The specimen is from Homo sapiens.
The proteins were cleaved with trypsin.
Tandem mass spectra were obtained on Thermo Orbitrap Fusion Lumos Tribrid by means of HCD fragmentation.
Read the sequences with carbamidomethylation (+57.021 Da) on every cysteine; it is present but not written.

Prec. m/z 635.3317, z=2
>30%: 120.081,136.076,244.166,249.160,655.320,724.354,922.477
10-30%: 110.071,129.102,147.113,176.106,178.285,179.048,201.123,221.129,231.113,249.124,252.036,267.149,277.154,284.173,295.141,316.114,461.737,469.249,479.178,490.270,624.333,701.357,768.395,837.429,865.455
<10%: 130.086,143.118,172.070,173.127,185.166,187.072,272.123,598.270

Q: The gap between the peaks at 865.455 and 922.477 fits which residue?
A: Between the peaks lies a gap of 57.022, matching glycine (G), for which the residue mass is 57.021.

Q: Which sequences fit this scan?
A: FTVGPLGEGGAHK
Estimated confidence: 99%

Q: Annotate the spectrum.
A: Imm-F (120.08); y7+ (655.32); y10+ (922.48); a2+ (221.13); b2-H2O+ (231.11); Imm-H (110.07); b2+ (249.12); y1+ (147.11); y9+ (865.46); y10++ (461.74); y2+ (284.17); y8+ (768.40); y1-H2O+ (129.10); y5+ (469.25); internal-TV (201.12); y2-NH3+ (267.15); y1-NH3+ (130.09); internal-TV-CO (173.13); internal-GE (187.07)